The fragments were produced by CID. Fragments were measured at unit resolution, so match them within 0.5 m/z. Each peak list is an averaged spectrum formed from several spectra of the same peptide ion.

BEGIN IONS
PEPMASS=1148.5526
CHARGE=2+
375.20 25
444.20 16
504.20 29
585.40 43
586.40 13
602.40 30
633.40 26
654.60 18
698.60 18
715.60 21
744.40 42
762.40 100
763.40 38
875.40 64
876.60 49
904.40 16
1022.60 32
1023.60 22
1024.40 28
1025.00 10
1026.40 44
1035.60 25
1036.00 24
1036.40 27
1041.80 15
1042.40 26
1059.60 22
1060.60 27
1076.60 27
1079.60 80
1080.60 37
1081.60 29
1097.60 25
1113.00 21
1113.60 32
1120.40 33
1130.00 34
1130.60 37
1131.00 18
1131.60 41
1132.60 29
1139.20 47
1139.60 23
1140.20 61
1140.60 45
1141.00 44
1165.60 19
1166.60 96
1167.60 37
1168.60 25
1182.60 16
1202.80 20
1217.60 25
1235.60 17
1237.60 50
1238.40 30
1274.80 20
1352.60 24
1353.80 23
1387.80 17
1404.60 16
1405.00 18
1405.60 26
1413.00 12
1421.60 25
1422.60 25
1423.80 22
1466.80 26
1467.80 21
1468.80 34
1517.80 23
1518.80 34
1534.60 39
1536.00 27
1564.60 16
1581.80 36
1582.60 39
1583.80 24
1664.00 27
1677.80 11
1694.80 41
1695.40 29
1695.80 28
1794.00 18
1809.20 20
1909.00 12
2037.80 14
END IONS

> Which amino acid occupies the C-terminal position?
It is lysine (K).

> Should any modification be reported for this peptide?
No, there is none to report.

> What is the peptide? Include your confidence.
NIFNILDNDASGFIEEDELK (99%)

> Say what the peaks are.
375.20 b3; 504.20 y4; 585.40 b5-NH3; 586.40 b5-NH3+i; 602.40 b5; 633.40 y5; 715.60 b6; 744.40 y6-H2O; 762.40 y6; 763.40 y6+i; 875.40 y7; 904.40 y16^2; 1022.60 y8; 1023.60 y8+i; 1059.60 b9; 1079.60 y9; 1080.60 y9+i; 1113.60 b10-NH3; 1130.60 b10; 1139.60 precursor-H2O^2; 1166.60 y10; 1167.60 y10+i; 1217.60 b11; 1237.60 y11; 1238.40 y11+i; 1352.60 y12; 1404.60 b13-NH3; 1421.60 b13; 1422.60 b13+i; 1466.80 y13; 1467.80 y13+i; 1517.80 b14-NH3; 1581.80 y14; 1677.80 y15-NH3; 1694.80 y15

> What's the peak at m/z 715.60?
m/z 715.60, ion b6, the first 6 residues (NIFNIL), charge 1+.

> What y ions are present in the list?
y4, y5, y6, y7, y8, y9, y10, y11, y12, y13, y14, y15 and y16.